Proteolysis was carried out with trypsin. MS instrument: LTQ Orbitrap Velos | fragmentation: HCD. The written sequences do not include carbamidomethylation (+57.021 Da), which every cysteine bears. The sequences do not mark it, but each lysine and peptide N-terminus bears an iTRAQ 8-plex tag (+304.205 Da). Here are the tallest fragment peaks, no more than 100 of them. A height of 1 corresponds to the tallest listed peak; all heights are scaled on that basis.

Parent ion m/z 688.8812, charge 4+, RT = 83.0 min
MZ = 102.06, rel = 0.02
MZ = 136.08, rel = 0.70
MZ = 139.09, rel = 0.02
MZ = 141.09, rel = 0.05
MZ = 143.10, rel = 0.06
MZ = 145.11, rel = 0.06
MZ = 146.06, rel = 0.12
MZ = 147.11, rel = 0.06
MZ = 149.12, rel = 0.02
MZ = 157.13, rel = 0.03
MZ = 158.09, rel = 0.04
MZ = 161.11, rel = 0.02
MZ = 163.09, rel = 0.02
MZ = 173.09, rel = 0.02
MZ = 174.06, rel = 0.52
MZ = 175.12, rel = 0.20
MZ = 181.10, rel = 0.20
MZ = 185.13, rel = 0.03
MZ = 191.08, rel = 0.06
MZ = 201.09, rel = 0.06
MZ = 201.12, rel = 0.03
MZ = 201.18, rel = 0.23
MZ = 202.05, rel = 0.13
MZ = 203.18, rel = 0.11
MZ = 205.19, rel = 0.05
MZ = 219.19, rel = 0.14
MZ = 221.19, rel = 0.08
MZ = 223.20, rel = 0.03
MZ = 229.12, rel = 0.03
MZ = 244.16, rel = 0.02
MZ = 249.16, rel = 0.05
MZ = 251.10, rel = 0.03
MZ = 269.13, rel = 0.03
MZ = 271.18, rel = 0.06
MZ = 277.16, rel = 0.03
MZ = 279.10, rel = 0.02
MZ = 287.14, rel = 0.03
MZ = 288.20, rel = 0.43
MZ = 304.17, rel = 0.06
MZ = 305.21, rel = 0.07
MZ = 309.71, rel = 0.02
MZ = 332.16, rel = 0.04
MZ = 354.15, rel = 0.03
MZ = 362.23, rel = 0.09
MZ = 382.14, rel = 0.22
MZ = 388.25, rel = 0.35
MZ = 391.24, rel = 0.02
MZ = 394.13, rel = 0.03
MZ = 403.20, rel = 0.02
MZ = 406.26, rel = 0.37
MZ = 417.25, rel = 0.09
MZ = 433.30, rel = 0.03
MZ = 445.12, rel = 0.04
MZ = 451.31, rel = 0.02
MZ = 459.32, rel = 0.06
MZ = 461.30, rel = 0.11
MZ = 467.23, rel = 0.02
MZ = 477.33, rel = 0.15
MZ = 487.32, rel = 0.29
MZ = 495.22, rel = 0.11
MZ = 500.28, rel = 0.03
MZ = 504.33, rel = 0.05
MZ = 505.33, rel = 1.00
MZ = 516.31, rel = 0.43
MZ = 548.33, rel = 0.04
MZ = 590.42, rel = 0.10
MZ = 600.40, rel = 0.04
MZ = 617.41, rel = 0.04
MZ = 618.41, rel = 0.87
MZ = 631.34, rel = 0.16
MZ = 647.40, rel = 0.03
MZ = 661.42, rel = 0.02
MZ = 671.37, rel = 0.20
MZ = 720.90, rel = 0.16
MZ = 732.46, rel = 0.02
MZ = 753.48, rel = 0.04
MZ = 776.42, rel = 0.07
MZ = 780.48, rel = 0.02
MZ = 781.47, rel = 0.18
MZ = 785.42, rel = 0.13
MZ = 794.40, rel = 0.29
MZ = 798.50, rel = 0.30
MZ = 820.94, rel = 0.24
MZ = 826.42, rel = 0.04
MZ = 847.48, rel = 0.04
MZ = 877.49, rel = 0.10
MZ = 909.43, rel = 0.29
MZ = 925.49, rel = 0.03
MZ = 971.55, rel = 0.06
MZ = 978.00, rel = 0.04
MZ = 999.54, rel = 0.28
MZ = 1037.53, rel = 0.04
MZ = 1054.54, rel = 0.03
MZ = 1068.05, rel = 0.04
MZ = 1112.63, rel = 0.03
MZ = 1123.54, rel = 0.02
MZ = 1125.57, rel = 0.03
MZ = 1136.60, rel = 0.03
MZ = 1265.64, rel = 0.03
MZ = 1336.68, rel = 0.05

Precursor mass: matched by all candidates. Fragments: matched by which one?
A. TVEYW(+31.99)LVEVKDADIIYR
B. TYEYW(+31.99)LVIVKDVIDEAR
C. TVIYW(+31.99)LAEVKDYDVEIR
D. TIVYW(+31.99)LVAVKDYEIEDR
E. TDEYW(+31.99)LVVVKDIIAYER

The answer is C, TVIYW(+31.99)LAEVKDYDVEIR.

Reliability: 0.90
Annotation: b2 at 505.33 | b3 at 618.41 | immonium Y at 136.08 | y2 at 288.20 | y4 at 516.31 | b1 at 406.26 | y6 at 794.40 | y7 at 909.43 | b2-H2O at 487.32 | b5 at 999.54 | y11++ at 820.94 | internal YW(+31.99) at 382.14 | y1 at 175.12 | y8++ at 671.37 | b4 at 781.47 | y9++ at 720.90 | y5 at 631.34 | a2 at 477.33 | y10++ at 785.42 | internal IYW(+31.99) at 495.22 | y12++ at 877.49 | a3 at 590.42 | y3 at 417.25 | whole tag at 305.21 | internal AE at 201.09 | internal W(+31.99)L-CO at 304.17 | b11-NH3++ at 971.55 | y2-NH3 at 271.18 | internal IY-CO at 249.16 | b3-H2O at 600.40 | internal W(+31.99)L at 332.16 | y1-NH3 at 158.09 | y13-NH3++ at 978.00 | y14++ at 1068.05 | internal KDYD at 826.42 | internal KD at 548.33 | a4 at 753.48 | b6 at 1112.63 | internal LA at 185.13 | internal YW(+31.99)-CO at 354.15 | internal EV-CO at 201.12 | internal IY at 277.16 | internal VKD at 647.40 | internal EV at 229.12 | internal DYD at 394.13 | internal DY-CO at 251.10 | internal LA-CO at 157.13 | immonium E at 102.06 | internal DY at 279.10 | internal AEVK at 732.46 | internal EVK at 661.42 | internal W(+31.99)LA at 403.20 | internal AE-CO at 173.09